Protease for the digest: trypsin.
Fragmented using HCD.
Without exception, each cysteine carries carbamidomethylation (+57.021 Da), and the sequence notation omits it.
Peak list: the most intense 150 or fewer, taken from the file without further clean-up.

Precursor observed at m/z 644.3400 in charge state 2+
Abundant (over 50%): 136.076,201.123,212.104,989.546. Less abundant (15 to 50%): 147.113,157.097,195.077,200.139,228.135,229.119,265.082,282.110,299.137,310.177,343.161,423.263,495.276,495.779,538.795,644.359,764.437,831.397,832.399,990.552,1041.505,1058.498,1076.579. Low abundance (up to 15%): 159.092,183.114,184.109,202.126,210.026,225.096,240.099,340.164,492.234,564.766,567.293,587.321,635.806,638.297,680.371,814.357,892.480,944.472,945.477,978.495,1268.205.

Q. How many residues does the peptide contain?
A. Its length is 11 residues.

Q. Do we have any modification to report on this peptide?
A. Nope.

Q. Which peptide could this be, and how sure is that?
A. NPSPQNVQLYK
How sure: 99%

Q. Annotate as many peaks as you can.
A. imm Y = 136.076, y1 = 147.113, a2 = 184.109, b2-NH3 = 195.077, int(VQ-CO) = 200.139, b2 = 212.104, int(VQ) = 228.135, b3-NH3 = 282.110, b3 = 299.137, y2 = 310.177, int(PQN) = 340.164, y3 = 423.263, y8²⁺ = 495.276, y8²⁺+i = 495.779, y9²⁺ = 538.795, int(PQNVQ) = 567.293, y10²⁺ = 587.321, b6 = 638.297, y6 = 764.437, y7 = 892.480, b9 = 978.495, y8 = 989.546, y8+i = 990.552, y9 = 1076.579

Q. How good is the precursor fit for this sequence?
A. Calculation gives m/z 644.3382, hence an error of +2.8 ppm.